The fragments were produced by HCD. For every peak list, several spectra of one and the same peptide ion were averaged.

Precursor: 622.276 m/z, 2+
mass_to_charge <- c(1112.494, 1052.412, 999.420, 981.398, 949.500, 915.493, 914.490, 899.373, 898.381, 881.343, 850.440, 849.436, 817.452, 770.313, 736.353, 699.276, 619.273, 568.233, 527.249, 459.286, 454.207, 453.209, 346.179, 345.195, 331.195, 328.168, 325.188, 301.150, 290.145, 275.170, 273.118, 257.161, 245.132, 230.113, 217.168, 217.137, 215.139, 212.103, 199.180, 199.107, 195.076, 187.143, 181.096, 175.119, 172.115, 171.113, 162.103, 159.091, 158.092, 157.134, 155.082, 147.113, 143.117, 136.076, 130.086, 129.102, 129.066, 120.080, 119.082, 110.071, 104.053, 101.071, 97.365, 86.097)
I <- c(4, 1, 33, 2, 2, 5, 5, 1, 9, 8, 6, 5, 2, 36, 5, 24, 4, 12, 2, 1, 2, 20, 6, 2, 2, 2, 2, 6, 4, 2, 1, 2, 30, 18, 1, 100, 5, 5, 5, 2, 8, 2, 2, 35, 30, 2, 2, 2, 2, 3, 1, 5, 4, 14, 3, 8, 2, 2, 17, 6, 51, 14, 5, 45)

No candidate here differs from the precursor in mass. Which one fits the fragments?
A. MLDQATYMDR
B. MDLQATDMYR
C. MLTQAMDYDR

Pick C, MLTQAMDYDR. The counts of b and y ions that match are 5 for A, 2 for B and 10 for C.

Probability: 99%
Annotation:
| m/z | ion |
|---|---|
| 217.137 | a2 |
| 104.053 | imm M |
| 86.097 | imm L/I |
| 770.313 | y6 |
| 175.119 | y1 |
| 999.420 | y8 |
| 245.132 | b2 |
| 699.276 | y5 |
| 453.209 | y3 |
| 230.113 | internal TQ |
| 136.076 | imm Y |
| 101.071 | imm Q |
| 568.233 | y4 |
| 881.343 | y7-NH3 |
| 346.179 | b3 |
| 301.150 | internal TQA |
| 212.103 | internal TQ-H2O |
| 215.139 | internal LT |
| 1112.494 | y9 |
| 290.145 | y2 |
| 187.143 | internal LT-CO |
| 158.092 | y1-NH3 |
| 328.168 | b3-H2O |
| 454.207 | y3 13C |
| 273.118 | y2-NH3 |
| 1052.412 | b9-NH3 |